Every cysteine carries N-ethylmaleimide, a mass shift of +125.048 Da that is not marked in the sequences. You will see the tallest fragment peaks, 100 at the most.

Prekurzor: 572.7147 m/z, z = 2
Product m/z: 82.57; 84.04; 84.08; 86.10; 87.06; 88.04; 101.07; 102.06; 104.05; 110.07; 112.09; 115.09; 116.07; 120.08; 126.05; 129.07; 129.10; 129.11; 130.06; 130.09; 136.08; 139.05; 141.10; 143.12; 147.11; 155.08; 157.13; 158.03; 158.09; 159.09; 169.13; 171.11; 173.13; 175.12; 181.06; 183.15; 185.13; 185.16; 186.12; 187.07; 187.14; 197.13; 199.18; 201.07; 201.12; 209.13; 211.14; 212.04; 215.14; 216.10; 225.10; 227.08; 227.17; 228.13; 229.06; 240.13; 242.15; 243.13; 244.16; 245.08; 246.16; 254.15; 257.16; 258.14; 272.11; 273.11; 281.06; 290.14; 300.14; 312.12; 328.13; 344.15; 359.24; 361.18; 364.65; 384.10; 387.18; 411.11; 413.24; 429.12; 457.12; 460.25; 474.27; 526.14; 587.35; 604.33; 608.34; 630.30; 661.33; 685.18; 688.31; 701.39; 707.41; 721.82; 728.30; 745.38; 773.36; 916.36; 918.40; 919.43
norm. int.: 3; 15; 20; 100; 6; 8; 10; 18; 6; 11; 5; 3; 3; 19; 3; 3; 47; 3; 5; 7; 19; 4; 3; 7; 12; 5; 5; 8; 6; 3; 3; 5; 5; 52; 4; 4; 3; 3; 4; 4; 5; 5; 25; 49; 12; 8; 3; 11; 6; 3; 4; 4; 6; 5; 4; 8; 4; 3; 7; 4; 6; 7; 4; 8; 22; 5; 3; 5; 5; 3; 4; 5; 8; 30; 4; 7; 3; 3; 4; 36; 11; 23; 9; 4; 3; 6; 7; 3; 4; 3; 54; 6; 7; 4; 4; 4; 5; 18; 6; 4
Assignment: CCCVADR 99%
Modifications: only the fixed ones; Share of listed intensity explained: 31%; Cleavages seen: 6 of 6; Precursor neutral mass: 1143.415 Da
Peaks accounted for: immonium D (88.04), immonium R-17 (112.09), immonium R (129.11), y1-17 (158.09), y1 (175.12), a1 (201.07), y2 (290.14), y3-17 (344.15), y3 (361.18), a2 (429.12), b2 (457.12), y4 (460.25), b3 (685.18), y5 (688.31), y6 (916.36)

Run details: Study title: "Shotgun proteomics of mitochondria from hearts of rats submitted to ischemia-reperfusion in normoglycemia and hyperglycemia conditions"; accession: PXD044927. Biological source: Rattus norvegicus. The sample: material: cardiac mitochondria; treatment: ex vivo ischemia-reperfusion; medium: hyperglycemic Krebs-Henseleit buffer. Enzyme used for proteolysis: trypsin. Instrument of acquisition: Q Exactive HF.